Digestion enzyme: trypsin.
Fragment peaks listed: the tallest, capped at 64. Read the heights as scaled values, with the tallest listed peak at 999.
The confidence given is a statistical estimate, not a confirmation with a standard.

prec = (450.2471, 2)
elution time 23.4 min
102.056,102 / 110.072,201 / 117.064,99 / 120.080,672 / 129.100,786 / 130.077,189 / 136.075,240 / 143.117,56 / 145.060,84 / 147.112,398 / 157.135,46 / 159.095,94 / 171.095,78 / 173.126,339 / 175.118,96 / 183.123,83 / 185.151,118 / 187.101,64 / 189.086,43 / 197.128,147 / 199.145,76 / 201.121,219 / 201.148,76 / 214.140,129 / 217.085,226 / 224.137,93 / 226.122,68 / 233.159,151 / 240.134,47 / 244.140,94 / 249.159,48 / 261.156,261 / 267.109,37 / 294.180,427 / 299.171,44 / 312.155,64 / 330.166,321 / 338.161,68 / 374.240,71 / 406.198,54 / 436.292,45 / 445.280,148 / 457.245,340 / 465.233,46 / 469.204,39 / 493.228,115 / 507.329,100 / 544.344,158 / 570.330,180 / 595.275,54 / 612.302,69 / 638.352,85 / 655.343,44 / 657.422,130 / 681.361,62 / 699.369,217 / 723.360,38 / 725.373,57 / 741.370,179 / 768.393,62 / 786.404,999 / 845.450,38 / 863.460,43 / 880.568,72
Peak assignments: 147.112: y1 +K | 294.180: y2 +F | 457.245: y3 +Y | 570.330: y4 +L | 699.369: y5 +E | 786.404: y6 +S | 201.121: b2 +IS | 330.166: b3 +E | 681.361: y5-18 | 768.393: y6-18 | 312.155: b3-18 | 173.126: a2 | 406.198: int(ELY) | 493.228: int(SELY) | 102.056: immonium E | 120.080: immonium F | 136.075: immonium Y
Match: ISELYFK
Chance of being right: 0.50
Alternative assignments: ISEIYFK, probability 0.50
Observed mass: 898.480 Da